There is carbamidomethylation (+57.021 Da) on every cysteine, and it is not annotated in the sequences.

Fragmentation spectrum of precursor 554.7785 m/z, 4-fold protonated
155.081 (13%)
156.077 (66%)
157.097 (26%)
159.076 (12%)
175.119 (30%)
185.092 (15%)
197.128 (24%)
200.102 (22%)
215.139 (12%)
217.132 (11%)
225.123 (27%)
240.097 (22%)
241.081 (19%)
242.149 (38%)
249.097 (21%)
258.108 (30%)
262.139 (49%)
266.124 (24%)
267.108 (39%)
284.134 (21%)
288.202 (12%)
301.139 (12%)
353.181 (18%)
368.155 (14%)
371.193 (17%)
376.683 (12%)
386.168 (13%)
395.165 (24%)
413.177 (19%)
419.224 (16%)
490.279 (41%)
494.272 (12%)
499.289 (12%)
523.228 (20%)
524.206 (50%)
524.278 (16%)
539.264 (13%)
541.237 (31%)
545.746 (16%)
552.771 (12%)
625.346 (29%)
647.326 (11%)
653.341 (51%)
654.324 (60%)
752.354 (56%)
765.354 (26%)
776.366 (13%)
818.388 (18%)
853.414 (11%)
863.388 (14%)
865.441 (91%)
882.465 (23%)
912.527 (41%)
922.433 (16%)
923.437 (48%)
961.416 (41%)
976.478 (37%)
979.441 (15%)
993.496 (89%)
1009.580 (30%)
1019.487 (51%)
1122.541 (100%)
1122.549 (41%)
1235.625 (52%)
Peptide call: KLHDEEIQELQAQIQEQH [confident, 99%]
PTMs: none; Molecular formula: C94H150N28O34; Precursor error: -0.9 ppm; Bond coverage: 12 of 17; Source protein: Vimentin (Vim, P31000); Position in protein: 236-253; Measured neutral mass: 2215.085 Da; Specificity: one end was not made by the enzyme
Fragment matches: y1+ 156.077, internal-QA 200.102, internal-QE-H2O 240.097, internal-IQ 242.149, internal-QE 258.108, y2-H2O+ 266.124, y2-NH3+ 267.108, y2+ 284.134, internal-EIQ-H2O 353.181, internal-QEQ-H2O 368.155, internal-EIQ 371.193, b6++ 376.683, internal-QEQ 386.168, y3-H2O+ 395.165, y3+ 413.177, b4+ 494.272, y4-H2O+ 523.228, y4-NH3+ 524.206, y9-NH3++ 539.264, y4+ 541.237, b9-H2O++ 552.771, y5+ 654.324, b6+ 752.354, y6-NH3+ 765.354, y7+ 853.414, b7+ 865.441, b8-NH3+ 976.478, y16-NH3++ 979.441, b8+ 993.496, b9+ 1122.541, b10+ 1235.625

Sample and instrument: The analysed material came from Rattus norvegicus. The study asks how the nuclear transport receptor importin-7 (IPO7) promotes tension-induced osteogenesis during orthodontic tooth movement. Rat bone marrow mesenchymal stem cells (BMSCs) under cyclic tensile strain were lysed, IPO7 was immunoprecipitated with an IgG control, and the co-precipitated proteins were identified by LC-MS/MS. Sample details: material: bone marrow mesenchymal stem cells (lysate); pull-down: IgG control; extract: immunoprecipitate. Proteins were proteolysed with trypsin. Acquisition was done on Q Exactive. Note that fragments of known charge are reported as if singly charged.